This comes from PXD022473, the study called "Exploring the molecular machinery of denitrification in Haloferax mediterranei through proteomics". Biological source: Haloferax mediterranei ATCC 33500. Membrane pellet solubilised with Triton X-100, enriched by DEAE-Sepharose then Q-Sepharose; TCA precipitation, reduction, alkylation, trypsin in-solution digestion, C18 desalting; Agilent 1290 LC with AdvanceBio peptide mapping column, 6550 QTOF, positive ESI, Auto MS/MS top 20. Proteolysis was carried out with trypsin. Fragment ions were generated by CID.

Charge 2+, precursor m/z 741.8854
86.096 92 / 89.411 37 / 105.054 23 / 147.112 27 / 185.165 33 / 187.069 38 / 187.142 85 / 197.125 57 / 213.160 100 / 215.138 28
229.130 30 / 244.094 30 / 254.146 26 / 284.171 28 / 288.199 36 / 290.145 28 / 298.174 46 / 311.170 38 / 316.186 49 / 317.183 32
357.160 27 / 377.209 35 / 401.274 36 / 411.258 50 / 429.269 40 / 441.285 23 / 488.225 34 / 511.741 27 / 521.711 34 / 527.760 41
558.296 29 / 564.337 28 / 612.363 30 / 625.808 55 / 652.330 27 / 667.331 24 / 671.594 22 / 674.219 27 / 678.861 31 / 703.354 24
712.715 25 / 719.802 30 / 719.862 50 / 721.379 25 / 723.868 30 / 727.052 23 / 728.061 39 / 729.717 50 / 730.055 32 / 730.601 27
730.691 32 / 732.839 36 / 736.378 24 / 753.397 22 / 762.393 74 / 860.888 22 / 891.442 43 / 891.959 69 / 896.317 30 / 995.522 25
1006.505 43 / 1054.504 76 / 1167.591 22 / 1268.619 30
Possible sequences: {"ITTIYEGTSEIQK": "99%"}
PTMs: none; Chemical formula: C65H107N15O24; Monoisotopic mass: 1481.7613 Da; Precursor error: -3.4 ppm; Share of listed intensity explained: 38%; Bonds covered: 6 of 12; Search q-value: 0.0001; Source protein: Acyl-CoA dehydrogenase (caiA, I3R844); Position in protein: 360-372; Species: Haloferax mediterranei; Residues whose order the peaks leave open: I1-T2, G7-Q12
Ions assigned:
86.096 92 imm L/I / 89.411 37 unknown / 105.054 23 unknown / 147.112 27 y1 / 185.165 33 unknown / 187.069 38 unknown / 187.142 85 a2 / 197.125 57 b2-H2O / 213.160 100 unknown / 215.138 28 b2
229.130 30 unknown / 244.094 30 unknown / 254.146 26 unknown / 284.171 28 unknown / 288.199 36 unknown / 290.145 28 unknown / 298.174 46 b3-H2O / 311.170 38 unknown / 316.186 49 b3 / 317.183 32 unknown
357.160 27 unknown / 377.209 35 unknown / 401.274 36 a4 / 411.258 50 b4-H2O / 429.269 40 b4 / 441.285 23 unknown / 488.225 34 unknown / 511.741 27 unknown / 521.711 34 unknown / 527.760 41 y9^2+
558.296 29 unknown / 564.337 28 unknown / 612.363 30 unknown / 625.808 55 y11-H2O^2+ / 652.330 27 unknown / 667.331 24 unknown / 671.594 22 unknown / 674.219 27 unknown / 678.861 31 unknown / 703.354 24 b6-H2O
712.715 25 unknown / 719.802 30 unknown / 719.862 50 unknown / 721.379 25 b6 / 723.868 30 unknown / 727.052 23 unknown / 728.061 39 unknown / 729.717 50 unknown / 730.055 32 unknown / 730.601 27 unknown
730.691 32 unknown / 732.839 36 unknown / 736.378 24 unknown / 753.397 22 unknown / 762.393 74 y7 / 860.888 22 unknown / 891.442 43 y8 / 891.959 69 unknown / 896.317 30 unknown / 995.522 25 unknown
1006.505 43 unknown / 1054.504 76 y9 / 1167.591 22 y10 / 1268.619 30 y11